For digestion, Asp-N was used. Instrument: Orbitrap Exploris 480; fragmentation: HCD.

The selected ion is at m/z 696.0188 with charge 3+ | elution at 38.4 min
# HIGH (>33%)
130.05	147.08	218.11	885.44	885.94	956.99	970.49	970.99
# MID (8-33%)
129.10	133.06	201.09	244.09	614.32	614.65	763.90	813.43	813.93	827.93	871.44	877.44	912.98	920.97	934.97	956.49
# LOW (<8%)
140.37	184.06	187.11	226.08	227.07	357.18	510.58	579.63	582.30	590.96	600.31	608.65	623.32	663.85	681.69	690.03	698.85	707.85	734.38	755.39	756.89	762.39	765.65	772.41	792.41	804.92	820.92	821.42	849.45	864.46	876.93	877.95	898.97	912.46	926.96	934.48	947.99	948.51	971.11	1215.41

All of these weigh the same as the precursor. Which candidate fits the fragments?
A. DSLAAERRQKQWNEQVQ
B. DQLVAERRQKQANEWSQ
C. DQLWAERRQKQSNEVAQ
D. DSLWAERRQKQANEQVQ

The answer is DQLWAERRQKQSNEVAQ, option C. Count of matched b and y ions: 5 for A, 5 for B, 10 for C and 5 for D.

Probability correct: 99%
Assigned peaks: y1-NH3 = 130.05, y1 = 147.08, y2-NH3 = 201.09, y2 = 218.11, b2-H2O = 226.08, b2-NH3 = 227.07, b2 = 244.09, b3 = 357.18, y11-NH3++ = 663.85, b12-NH3++ = 755.39, b12++ = 763.90, y13++ = 772.41, b13++ = 820.92, b13++ isotope = 821.42, b14-NH3++ = 876.93, b14-NH3++ isotope = 877.44, b14++ = 885.44, b14++ isotope = 885.94, y15-H2O++ = 912.98, b15++ = 934.97, b16++ = 970.49, b16++ isotope = 970.99